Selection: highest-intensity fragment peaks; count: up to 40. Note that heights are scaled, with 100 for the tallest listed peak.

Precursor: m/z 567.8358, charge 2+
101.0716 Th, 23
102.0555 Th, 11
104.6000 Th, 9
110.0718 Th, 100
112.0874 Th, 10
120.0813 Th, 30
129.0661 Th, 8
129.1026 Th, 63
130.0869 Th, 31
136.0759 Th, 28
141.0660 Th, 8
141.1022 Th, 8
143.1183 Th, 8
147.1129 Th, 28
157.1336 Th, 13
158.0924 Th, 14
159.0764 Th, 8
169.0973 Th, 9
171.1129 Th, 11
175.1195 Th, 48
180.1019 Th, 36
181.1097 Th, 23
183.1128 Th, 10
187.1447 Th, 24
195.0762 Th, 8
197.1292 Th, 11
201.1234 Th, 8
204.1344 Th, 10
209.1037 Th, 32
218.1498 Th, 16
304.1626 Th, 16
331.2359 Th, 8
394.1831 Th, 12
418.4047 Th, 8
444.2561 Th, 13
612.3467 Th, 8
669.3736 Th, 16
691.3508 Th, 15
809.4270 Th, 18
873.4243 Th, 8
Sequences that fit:
#1 HAGQPTVILAK	99%
Modified residues: none; Calculated monoisotopic mass: 1133.6557 Da; Precursor error: +1.2 ppm; Matched intensity: 47%; Bond coverage: 6 of 10; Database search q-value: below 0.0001; Protein match: Pyruvate dehydrogenase E1 component (aceE, A0ABR4RFW5); Taxon: Bordetella bronchiseptica; Precursor neutral mass: 1133.657 Da
Fragment assignments: 147.1129 y(1) | 218.1498 y(2) | 331.2359 y(3) | 209.1037 b(2) | 394.1831 b(4) | 691.3508 b(7) | 129.1026 y(1)-H2O | 130.0869 y(1)-NH3 | 201.1234 y(2)-NH3 | 181.1097 a(2) | 101.0716 Imm-Q | 110.0718 Imm-H

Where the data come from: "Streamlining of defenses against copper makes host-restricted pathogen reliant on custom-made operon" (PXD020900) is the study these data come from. Sampled organism(s): Bordetella bronchiseptica. The sample: material: cells; medium: Stainer-Scholte medium. Protein cleavage by trypsin. Mass spectrometer used: Q Exactive.